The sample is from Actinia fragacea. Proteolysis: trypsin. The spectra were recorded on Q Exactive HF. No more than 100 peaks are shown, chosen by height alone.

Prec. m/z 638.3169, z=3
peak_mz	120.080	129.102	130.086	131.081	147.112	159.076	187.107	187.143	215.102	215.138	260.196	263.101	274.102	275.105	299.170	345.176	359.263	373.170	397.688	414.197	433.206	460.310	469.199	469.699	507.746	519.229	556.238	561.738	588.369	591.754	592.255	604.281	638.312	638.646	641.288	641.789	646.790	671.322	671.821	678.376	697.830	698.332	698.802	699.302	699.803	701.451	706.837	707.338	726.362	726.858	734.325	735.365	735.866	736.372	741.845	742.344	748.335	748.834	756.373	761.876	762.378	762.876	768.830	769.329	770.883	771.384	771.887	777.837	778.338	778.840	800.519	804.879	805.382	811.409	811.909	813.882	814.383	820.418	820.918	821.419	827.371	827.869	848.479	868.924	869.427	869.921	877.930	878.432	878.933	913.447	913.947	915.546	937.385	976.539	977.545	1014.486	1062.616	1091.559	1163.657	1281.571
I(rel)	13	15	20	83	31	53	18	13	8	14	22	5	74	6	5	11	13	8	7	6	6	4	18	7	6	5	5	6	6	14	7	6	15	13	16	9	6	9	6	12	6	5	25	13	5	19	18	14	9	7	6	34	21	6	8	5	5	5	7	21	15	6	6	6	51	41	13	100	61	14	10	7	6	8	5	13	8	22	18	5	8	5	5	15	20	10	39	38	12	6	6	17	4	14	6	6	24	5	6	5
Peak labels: imm F at 120.080, y1-H2O at 129.102, y1-NH3 at 130.086, a2 at 131.081, y1 at 147.112, b2 at 159.076, internal-DV-CO at 187.107, internal-DV at 215.102, y2 at 260.196, internal-FD at 263.101, b3 at 274.102, b3 iso1 at 275.105, internal-VAGA at 299.170, a4 at 345.176, y3 at 359.263, b4 at 373.170, internal-LGFD at 433.206, precursor+++ at 638.312, precursor+++ iso1 at 638.646, y6 at 678.376, y15-H2O++ at 726.362, y15-H2O++ iso1 at 726.858, y15++ at 735.365, y15++ iso1 at 735.866, y15++ iso2 at 736.372, y16-H2O++ at 761.876, y16-H2O++ iso1 at 762.378, y16-H2O++ iso2 at 762.876, y16++ at 770.883, y16++ iso1 at 771.384, y16++ iso2 at 771.887, y17-H2O++ at 811.409, y17-H2O++ iso1 at 811.909, y17++ at 820.418, y17++ iso1 at 820.918, y17++ iso2 at 821.419, y8 at 848.479, y18-H2O++ at 868.924, y18-H2O++ iso1 at 869.427, y18-H2O++ iso2 at 869.921, y18++ at 877.930, y18++ iso1 at 878.432, y18++ iso2 at 878.933, y19++ at 913.447, y19++ iso1 at 913.947, b10 at 937.385, y10 at 976.539, y10 iso1 at 977.545
Top candidate: SADVAGAVIDGAGLGFDVLK with a calcium ion in place of two protons (+37.947 Da); the site is not settled [0.90]